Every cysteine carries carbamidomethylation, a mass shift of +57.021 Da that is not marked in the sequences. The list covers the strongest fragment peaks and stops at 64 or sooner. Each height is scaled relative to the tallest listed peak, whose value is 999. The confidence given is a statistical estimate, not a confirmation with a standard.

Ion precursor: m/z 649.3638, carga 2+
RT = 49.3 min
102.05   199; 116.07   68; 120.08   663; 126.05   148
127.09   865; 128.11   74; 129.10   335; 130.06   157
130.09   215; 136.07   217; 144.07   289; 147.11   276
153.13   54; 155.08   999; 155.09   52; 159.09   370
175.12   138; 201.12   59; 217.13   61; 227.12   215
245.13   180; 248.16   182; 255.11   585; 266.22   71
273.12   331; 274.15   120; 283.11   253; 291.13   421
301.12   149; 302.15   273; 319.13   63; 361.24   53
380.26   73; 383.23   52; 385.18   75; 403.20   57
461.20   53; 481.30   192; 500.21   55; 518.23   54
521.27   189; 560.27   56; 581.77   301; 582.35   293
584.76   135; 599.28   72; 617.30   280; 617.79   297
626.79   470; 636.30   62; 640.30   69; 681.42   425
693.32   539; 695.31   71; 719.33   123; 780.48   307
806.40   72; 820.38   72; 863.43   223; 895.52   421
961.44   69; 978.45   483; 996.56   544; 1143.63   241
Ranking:
* GPFTDVVTTNLK[Label:13C(6)]	99%
Molecular formula: C52[13C]6H94N14O19; Monoisotopic mass: 1296.7021 Da; Mass error: +8.4 ppm; Intensity explained: 45%; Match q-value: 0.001; Neutral mass: 1296.713 Da; Stretches of unproven order: G1-P2
Matched peaks:
102.05   199 = ?; 116.07   68 = ?; 120.08   663 = imm F; 126.05   148 = ?
127.09   865 = a2; 128.11   74 = ?; 129.10   335 = ?; 130.06   157 = ?
130.09   215 = ?; 136.07   217 = ?; 144.07   289 = ?; 147.11   276 = ?
153.13   54 = y1; 155.08   999 = b2; 155.09   52 = ?; 159.09   370 = ?
175.12   138 = ?; 201.12   59 = int(VT); 217.13   61 = int(PF-CO); 227.12   215 = ?
245.13   180 = int(PF); 248.16   182 = ?; 255.11   585 = ?; 266.22   71 = y2
273.12   331 = ?; 274.15   120 = a3; 283.11   253 = ?; 291.13   421 = ?
301.12   149 = ?; 302.15   273 = b3; 319.13   63 = ?; 361.24   53 = ?
380.26   73 = y3; 383.23   52 = ?; 385.18   75 = b4-H2O; 403.20   57 = b4
461.20   53 = int(PFTD); 481.30   192 = y4; 500.21   55 = b5-H2O; 518.23   54 = b5
521.27   189 = ?; 560.27   56 = int(PFTDV); 581.77   301 = ?; 582.35   293 = y5
584.76   135 = ?; 599.28   72 = b6-H2O; 617.30   280 = b6; 617.79   297 = ?
626.79   470 = ?; 636.30   62 = ?; 640.30   69 = ?; 681.42   425 = y6
693.32   539 = ?; 695.31   71 = ?; 719.33   123 = ?; 780.48   307 = y7
806.40   72 = ?; 820.38   72 = ?; 863.43   223 = ?; 895.52   421 = y8
961.44   69 = ?; 978.45   483 = ?; 996.56   544 = y9; 1143.63   241 = y10

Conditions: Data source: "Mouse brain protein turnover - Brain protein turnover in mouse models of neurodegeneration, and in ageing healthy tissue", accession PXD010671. The sample was taken from Mus musculus. Recorded for this sample: medium: heavy lysine (13C6-lysine) diet. Proteins were digested with trypsin. Acquisition details: instrument Q Exactive, fragmentation HCD.